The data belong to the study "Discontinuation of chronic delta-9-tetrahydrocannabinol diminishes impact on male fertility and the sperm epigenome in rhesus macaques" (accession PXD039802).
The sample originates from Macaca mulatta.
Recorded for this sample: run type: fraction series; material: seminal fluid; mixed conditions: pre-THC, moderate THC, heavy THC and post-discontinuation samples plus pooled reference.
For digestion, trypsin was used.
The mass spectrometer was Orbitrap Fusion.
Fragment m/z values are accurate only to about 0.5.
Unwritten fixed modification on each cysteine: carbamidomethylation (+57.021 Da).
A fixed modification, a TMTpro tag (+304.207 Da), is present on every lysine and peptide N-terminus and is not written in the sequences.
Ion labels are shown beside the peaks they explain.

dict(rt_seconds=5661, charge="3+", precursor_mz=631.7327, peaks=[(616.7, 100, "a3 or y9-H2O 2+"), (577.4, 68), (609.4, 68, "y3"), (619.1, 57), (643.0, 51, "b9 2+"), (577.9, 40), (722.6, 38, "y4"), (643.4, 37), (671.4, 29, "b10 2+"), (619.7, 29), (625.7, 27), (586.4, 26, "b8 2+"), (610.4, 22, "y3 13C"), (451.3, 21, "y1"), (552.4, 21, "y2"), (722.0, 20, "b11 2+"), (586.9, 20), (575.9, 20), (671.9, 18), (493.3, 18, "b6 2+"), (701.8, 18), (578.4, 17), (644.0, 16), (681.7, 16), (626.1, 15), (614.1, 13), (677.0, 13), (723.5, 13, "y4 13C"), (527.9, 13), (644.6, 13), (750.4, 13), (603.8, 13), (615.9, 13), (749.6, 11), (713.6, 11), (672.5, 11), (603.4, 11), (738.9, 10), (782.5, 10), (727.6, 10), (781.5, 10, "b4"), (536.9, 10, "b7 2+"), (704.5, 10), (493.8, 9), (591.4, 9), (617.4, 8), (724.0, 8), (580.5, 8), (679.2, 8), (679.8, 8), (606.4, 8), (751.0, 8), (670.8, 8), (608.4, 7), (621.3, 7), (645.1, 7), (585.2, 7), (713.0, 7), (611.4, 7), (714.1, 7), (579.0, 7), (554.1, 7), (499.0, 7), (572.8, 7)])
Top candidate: LIIHGFSVLGTK
How sure: confident
Error: +1.0 ppm
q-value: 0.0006
Observed mass: 1892.176 Da
Order not shown by the fragments: L1-H4, G5-F6